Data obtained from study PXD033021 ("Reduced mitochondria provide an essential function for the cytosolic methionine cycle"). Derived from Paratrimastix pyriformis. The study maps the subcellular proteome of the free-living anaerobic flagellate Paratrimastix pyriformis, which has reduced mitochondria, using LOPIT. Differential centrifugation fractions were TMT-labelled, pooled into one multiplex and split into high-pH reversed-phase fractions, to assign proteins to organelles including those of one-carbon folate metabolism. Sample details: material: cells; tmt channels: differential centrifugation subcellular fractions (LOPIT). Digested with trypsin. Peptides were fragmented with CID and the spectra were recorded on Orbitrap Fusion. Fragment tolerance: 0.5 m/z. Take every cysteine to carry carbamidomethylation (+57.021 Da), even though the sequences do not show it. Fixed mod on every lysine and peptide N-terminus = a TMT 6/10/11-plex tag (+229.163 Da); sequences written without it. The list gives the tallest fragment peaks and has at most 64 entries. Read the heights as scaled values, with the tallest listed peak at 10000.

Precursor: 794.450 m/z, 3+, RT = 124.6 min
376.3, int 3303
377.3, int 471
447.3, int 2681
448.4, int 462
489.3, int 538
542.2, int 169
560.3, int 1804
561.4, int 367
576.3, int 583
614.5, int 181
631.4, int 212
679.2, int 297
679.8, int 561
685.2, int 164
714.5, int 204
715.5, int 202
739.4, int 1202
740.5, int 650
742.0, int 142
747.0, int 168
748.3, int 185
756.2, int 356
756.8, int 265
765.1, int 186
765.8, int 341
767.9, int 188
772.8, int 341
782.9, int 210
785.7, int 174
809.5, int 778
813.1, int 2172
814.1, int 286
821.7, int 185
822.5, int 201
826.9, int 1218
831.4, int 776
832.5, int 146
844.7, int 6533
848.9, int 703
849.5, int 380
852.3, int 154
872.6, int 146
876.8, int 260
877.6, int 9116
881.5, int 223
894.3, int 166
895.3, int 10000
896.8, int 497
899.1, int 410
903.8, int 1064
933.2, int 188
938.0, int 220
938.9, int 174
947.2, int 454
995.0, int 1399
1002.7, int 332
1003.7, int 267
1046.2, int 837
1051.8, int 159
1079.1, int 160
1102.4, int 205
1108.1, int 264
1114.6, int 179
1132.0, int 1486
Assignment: ATIVASNDLNEATIYSLK
Estimated probability: 0.90
Modifications: only the fixed ones
Chemical formula: C100[13C]8H179N23[15N]2O34
Monoisotopic mass: 2380.3255 Da
Bonds covered: 5 of 17
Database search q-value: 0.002
Protein: Nicotinate phosphoribosyltransferase (PAPYR_260, A0ABQ8UV92)
Protein's organism: Paratrimastix pyriformis
Matched peaks:
376.3, int 3303 <y1>
377.3, int 471 <y1 M+1>
447.3, int 2681 <unassigned>
448.4, int 462 <unassigned>
489.3, int 538 <y2>
542.2, int 169 <unassigned>
560.3, int 1804 <unassigned>
561.4, int 367 <unassigned>
576.3, int 583 <y3>
614.5, int 181 <unassigned>
631.4, int 212 <unassigned>
679.2, int 297 <unassigned>
679.8, int 561 <unassigned>
685.2, int 164 <unassigned>
714.5, int 204 <unassigned>
715.5, int 202 <unassigned>
739.4, int 1202 <y4>
740.5, int 650 <y4 M+1>
742.0, int 142 <unassigned>
747.0, int 168 <unassigned>
748.3, int 185 <unassigned>
756.2, int 356 <unassigned>
756.8, int 265 <unassigned>
765.1, int 186 <unassigned>
765.8, int 341 <unassigned>
767.9, int 188 <unassigned>
772.8, int 341 <unassigned>
782.9, int 210 <unassigned>
785.7, int 174 <unassigned>
809.5, int 778 <unassigned>
813.1, int 2172 <b14-H2O²⁺>
814.1, int 286 <unassigned>
821.7, int 185 <unassigned>
822.5, int 201 <unassigned>
826.9, int 1218 <unassigned>
831.4, int 776 <unassigned>
832.5, int 146 <unassigned>
844.7, int 6533 <unassigned>
848.9, int 703 <y13²⁺>
849.5, int 380 <unassigned>
852.3, int 154 <unassigned>
872.6, int 146 <unassigned>
876.8, int 260 <unassigned>
877.6, int 9116 <unassigned>
881.5, int 223 <unassigned>
894.3, int 166 <unassigned>
895.3, int 10000 <unassigned>
896.8, int 497 <unassigned>
899.1, int 410 <unassigned>
903.8, int 1064 <b15²⁺>
933.2, int 188 <unassigned>
938.0, int 220 <unassigned>
938.9, int 174 <unassigned>
947.2, int 454 <unassigned>
995.0, int 1399 <b17-H2O²⁺ or b17-NH3²⁺>
1002.7, int 332 <unassigned>
1003.7, int 267 <unassigned>
1046.2, int 837 <unassigned>
1051.8, int 159 <unassigned>
1079.1, int 160 <unassigned>
1102.4, int 205 <unassigned>
1108.1, int 264 <unassigned>
1114.6, int 179 <unassigned>
1132.0, int 1486 <unassigned>